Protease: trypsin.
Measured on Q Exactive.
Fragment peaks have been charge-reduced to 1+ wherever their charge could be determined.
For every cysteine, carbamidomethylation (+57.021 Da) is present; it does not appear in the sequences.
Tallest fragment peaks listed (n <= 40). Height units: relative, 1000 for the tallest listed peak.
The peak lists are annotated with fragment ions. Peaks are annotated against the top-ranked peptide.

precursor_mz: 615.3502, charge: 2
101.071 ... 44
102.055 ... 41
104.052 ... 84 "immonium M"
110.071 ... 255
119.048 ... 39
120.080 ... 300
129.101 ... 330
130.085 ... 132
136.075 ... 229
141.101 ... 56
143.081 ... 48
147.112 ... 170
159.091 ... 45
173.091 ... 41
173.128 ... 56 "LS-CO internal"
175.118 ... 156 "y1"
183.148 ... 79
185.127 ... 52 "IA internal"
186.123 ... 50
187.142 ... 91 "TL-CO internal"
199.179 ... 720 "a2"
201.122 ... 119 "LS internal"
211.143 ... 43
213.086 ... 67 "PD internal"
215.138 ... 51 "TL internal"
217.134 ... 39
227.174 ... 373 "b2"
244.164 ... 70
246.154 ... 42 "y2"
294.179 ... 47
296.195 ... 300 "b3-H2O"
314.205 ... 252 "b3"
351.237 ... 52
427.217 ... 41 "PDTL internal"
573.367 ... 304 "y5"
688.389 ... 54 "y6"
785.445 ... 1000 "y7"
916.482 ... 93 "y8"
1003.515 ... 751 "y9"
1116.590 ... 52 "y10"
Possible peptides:
1) ILSMPDTLIAR [99%]
Calculated mass: 1228.6849 Da | Bond coverage: 8 of 10 | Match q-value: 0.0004 | Neutral mass: 1228.686 Da | Residues the ladder does not order: T7-I9